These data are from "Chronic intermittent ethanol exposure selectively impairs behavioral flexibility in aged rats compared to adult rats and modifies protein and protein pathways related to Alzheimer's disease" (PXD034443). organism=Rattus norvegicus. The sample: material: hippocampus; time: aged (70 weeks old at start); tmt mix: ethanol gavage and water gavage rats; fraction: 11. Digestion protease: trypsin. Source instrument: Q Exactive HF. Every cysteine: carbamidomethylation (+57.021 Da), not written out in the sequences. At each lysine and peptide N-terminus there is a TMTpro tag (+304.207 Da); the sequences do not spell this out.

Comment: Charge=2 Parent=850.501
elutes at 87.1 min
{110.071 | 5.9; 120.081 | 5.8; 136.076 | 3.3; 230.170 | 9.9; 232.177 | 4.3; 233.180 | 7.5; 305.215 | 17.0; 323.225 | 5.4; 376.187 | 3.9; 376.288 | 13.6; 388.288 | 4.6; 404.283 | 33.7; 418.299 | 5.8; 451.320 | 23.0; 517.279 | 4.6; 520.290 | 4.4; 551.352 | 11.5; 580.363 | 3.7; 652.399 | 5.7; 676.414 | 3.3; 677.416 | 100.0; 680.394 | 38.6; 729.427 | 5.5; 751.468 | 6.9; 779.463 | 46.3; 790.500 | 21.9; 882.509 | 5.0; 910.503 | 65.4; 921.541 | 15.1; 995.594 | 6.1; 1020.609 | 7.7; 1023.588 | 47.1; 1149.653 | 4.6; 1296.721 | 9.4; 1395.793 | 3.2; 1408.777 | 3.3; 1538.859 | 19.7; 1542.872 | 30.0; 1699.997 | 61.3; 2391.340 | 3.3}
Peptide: VFEVMLPEK (0.99)
Modifications: only the fixed ones; Intensity explained: 82%; Protein: Sacsin (Sacs, D4A1D3); Protein positions: 3557-3565; Organism: Rattus norvegicus; Neutral mass: 1698.987 Da; Order not fixed by the main ion series: none
Peak labels:
- 120.08: imm F
- 305.22: tag ion
- 376.19: int FEV
- 376.29: a1
- 404.28: b1
- 451.32: y1
- 551.35: b2
- 580.36: y2
- 652.40: a3
- 677.42: y3
- 680.39: b3
- 751.47: a4
- 779.46: b4
- 790.50: y4
- 882.51: a5
- 910.50: b5
- 921.54: y5
- 995.59: a6
- 1020.61: y6
- 1023.59: b6
- 1149.65: y7
- 1296.72: y8
- 1700.00: p